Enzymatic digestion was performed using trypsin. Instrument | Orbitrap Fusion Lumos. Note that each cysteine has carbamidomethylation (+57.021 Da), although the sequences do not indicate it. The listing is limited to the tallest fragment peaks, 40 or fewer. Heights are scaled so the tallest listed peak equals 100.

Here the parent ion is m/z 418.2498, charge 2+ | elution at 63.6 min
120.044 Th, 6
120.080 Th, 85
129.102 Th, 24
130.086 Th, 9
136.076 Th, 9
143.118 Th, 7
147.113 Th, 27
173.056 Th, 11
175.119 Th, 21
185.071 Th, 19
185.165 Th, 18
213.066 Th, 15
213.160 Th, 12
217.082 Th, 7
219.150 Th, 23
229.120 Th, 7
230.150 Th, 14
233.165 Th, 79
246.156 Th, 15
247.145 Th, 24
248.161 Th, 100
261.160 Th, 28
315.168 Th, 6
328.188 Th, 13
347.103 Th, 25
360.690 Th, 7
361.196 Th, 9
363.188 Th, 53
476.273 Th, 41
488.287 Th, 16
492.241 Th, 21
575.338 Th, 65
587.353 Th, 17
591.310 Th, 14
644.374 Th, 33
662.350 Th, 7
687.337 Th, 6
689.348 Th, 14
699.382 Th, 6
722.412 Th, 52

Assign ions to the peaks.
y1 +K (147.113); y2 +T (248.161); y3 +D (363.188); y4 +I (476.273); y5 +V (575.338); y6 +F (722.412); b2 +IF (261.160); y1-18 (129.102); y1-17 (130.086); y2-18 (230.150); a2 (233.165); int VI-28 (185.165); int VI (213.160); int DT (217.082); int FV-28 (219.150); int ID (229.120); int FV (247.145); int VID (328.188); immonium F (120.080)

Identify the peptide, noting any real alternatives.
IFVIDTK [0.99]

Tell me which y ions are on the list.
y1, y2, y3, y4, y5 and y6.

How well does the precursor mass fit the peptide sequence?
m/z calculated: 418.2498. Resulting error: -0.1 ppm.

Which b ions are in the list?
b2.